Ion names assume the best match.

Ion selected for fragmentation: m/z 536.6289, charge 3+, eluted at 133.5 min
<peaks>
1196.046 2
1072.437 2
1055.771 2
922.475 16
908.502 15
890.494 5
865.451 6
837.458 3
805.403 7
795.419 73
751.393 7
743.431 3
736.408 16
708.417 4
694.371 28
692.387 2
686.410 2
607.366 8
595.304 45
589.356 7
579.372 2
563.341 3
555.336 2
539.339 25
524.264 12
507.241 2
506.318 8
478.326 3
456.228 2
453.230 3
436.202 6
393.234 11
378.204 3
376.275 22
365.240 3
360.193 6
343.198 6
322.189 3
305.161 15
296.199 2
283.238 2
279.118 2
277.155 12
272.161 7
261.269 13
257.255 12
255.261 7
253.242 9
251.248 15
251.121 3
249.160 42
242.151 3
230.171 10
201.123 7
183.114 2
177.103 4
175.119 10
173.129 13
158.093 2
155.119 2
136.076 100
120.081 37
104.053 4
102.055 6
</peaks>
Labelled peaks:
ion	m/z
imm(Y)	136.076
imm(F)	120.081
y(2)+	539.339
y(1)+	376.275
b(4)+	736.408
b(6)+	922.475
b(1)+	393.234
cleaved tag	230.171
b(3)+	607.366
b(2)+	506.318
b(3)-H2O+	589.356
imm(E)	102.055
b(5)+	865.451
a(4)+	708.417
a(1)+	365.240
a(2)+	478.326
a(5)+	837.458
y(4)+	743.431
a(3)+	579.372
y(3)+	686.410
Call: [+229.1629]-YLTEEGFYK[+229.1629] (0.99)
Formula: C71[13C]8H116N12[15N]2O21
Calculated monoisotopic mass: 1606.8649 Da
Precursor error: +0.0 ppm
Share of listed intensity explained: 41%
Protein match: Dolichyl-diphosphooligosaccharide--protein glycosyltransferase subunit STT3A (MGAL_10B015109, A0A8B6H044)
Observed mass: 1606.865 Da
Order not shown by the fragments: none

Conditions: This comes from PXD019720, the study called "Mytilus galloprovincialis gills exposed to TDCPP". Organism of origin: Mytilus galloprovincialis. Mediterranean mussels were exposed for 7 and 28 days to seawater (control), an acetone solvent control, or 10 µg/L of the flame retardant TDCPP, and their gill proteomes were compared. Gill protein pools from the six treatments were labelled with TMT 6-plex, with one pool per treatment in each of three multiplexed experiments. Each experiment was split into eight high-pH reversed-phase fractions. Conditions of this sample: run type: fraction series; material: gills; mixed conditions: control, solvent control (acetone) and TDCPP 10 µg/L at 7 and 28 days; extract: high pH reversed-phase peptide fraction; fraction: fraction 4. Peptides were generated by digestion with trypsin. Measured on LTQ Orbitrap Elite.